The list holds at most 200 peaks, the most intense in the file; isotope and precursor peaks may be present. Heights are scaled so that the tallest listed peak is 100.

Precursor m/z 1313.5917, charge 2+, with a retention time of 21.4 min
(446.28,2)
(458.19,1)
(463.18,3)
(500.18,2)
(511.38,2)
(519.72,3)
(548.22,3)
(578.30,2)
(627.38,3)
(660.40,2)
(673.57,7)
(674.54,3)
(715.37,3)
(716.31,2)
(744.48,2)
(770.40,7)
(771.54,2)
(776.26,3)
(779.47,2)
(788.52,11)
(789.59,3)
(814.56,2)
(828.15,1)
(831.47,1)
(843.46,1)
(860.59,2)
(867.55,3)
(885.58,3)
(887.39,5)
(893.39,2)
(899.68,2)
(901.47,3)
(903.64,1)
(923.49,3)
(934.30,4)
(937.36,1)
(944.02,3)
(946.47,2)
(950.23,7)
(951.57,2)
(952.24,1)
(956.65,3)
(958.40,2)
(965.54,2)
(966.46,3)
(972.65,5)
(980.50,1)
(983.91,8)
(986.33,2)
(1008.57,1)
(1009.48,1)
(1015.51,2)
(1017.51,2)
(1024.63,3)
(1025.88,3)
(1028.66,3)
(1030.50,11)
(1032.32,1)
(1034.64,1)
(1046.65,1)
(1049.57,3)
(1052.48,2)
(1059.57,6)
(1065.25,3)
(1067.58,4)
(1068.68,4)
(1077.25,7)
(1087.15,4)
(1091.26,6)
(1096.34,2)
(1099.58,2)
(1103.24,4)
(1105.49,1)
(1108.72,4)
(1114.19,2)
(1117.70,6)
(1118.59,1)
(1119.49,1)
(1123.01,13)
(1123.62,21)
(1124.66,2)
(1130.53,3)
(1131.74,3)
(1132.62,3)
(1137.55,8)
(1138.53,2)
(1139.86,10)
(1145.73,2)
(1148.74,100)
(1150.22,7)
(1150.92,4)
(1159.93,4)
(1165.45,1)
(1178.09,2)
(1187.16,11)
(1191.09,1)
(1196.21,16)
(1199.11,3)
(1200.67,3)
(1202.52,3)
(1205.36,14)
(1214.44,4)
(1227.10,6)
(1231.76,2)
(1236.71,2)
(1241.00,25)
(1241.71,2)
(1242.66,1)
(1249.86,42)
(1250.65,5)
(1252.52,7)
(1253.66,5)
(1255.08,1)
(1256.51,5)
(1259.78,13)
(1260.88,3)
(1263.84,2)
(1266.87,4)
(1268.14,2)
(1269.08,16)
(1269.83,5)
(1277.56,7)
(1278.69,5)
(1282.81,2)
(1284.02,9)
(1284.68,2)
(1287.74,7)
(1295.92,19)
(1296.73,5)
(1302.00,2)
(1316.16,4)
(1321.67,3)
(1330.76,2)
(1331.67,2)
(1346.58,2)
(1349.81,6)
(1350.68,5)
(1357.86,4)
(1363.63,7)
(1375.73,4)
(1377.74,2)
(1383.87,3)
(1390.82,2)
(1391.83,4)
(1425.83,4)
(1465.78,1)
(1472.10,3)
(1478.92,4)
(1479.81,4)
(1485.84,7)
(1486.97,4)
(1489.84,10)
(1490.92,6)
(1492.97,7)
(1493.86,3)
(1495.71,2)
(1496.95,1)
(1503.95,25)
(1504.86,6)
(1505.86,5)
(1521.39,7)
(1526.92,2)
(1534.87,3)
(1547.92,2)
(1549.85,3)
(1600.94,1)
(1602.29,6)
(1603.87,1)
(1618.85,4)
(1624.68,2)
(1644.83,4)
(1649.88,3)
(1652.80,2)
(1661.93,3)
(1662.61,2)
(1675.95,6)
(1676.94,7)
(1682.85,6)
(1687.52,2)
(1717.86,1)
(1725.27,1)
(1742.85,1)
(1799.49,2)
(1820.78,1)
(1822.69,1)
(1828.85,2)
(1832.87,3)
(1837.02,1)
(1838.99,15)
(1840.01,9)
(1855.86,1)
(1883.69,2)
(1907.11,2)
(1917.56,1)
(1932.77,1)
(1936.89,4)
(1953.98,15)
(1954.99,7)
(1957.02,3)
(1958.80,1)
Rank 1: VHKEC[+57.0215]C[+57.0215]HGDLLEC[+71.0371]ADDRADLAK
Probability correct: 60%
Close rivals: none
What each peak is:
- 673.57: y6
- 788.52: y7
- 1148.74: y10
- 1390.82: y12
- 1503.95: y13
- 1618.85: y14
- 1675.95: y15
- 951.57: b7
- 1123.62: b9
- 1236.71: b10
- 1349.81: b11
- 1478.92: b12
- 1652.80: b13
- 1838.99: b15
- 1953.98: b16
- 1205.36: b20++
- 1241.00: b21++
- 885.58: y8-H2O
- 956.65: y9-H2O
- 1259.78: y11-H2O
- 1331.67: b11-H2O
- 1936.89: b16-NH3
- 1139.86: b19-H2O++
- 674.54: y6 13C
- 789.59: y7 13C
- 1124.66: b9 13C
- 1260.88: y11-H2O 13C
- 1350.68: b11 13C
- 1479.81: b12 13C
- 1504.86: y13 13C
- 1676.94: y15 13C
- 1840.01: b15 13C

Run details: The sample originates from Staphylococcus aureus. Sample conditions: genotype: wild type; treatment: albumin bait; extract: albumin pull-down. The enzyme used for digestion was trypsin. For these measurements the instrument was LTQ Orbitrap Elite and fragmentation was done by CID. Low-resolution MS/MS; allow 0.5 m/z on fragment masses.